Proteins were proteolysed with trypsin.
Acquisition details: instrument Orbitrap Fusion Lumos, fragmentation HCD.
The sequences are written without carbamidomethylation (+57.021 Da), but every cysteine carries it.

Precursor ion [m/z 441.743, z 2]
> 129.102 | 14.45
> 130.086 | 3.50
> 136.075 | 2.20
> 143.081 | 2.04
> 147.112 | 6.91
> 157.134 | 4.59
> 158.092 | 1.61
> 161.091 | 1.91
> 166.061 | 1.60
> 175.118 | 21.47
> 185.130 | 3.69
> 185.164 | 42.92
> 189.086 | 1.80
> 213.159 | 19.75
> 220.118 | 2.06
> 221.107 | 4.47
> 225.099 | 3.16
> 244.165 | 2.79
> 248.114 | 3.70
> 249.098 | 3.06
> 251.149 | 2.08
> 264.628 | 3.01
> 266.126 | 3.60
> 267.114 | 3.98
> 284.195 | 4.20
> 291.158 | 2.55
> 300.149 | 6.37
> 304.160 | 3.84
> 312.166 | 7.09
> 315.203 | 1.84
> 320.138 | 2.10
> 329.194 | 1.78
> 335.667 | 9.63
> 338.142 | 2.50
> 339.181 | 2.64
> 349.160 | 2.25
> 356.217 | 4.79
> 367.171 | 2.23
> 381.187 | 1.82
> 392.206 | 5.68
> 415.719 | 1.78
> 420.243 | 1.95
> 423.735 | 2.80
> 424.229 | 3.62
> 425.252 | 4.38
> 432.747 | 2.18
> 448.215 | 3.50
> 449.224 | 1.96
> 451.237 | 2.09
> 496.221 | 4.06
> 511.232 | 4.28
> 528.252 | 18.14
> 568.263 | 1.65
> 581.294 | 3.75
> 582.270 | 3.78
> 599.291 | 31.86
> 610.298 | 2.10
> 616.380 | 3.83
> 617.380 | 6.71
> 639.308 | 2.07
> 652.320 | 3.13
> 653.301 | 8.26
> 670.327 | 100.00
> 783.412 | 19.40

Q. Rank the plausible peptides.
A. VLAASHER, probability 99%

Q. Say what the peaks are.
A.
mz,ion
670.327,y6
185.164,a2
599.291,y5
175.118,y1
213.159,b2
783.412,y7
528.252,y4
335.667,y6++
653.301,y6-NH3
300.149,y5++
392.206,y7++
157.134,int(LA-CO)
511.232,y4-NH3
284.195,b3
304.160,y2
582.270,y5-NH3
185.130,int(LA)
225.099,int(SH)
652.320,y6-H2O
264.628,y4++
367.171,int(AASH)
143.081,int(AA)
158.092,y1-NH3

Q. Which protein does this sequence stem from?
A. Sialoadhesin (Siglec1, Q62230), residues 1381 to 1388.

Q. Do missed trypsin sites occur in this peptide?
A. None were missed.

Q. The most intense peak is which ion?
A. The ion observed at m/z 670.327 is y6. It represents the last 6 residues (AASHER), charge 1+.